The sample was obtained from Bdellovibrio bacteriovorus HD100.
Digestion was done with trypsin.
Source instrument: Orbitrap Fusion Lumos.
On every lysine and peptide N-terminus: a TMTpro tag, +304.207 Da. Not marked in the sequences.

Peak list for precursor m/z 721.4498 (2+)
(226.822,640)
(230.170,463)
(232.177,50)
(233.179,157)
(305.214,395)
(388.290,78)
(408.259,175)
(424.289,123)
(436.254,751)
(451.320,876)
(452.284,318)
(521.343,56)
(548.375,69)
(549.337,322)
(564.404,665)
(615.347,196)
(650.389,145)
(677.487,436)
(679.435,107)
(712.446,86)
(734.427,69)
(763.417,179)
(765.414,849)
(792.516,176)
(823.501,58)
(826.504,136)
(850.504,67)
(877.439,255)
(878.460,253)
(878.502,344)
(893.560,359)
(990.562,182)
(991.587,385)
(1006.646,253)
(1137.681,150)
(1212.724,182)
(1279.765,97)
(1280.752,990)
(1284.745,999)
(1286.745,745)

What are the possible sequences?
MITDLLK
P(correct): 0.99
Lower-ranked matches: none found

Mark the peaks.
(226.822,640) none
(230.170,463) none
(232.177,50) none
(233.179,157) none
(305.214,395) whole tag
(388.290,78) none
(408.259,175) a1
(424.289,123) none
(436.254,751) b1
(451.320,876) y1
(452.284,318) none
(521.343,56) a2
(548.375,69) none
(549.337,322) b2
(564.404,665) y2
(615.347,196) none
(650.389,145) b3
(677.487,436) y3
(679.435,107) none
(712.446,86) parent-18^2
(734.427,69) none
(763.417,179) none
(765.414,849) b4
(792.516,176) y4
(823.501,58) none
(826.504,136) none
(850.504,67) a5
(877.439,255) none
(878.460,253) none
(878.502,344) b5
(893.560,359) y5
(990.562,182) none
(991.587,385) b6
(1006.646,253) y6
(1137.681,150) none
(1212.724,182) none
(1279.765,97) none
(1280.752,990) none
(1284.745,999) none
(1286.745,745) none

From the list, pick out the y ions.
y1, y2, y3, y4, y5 and y6.

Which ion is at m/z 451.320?
That's y1 at m/z 451.320, in other words the last residue (K), charge 1+.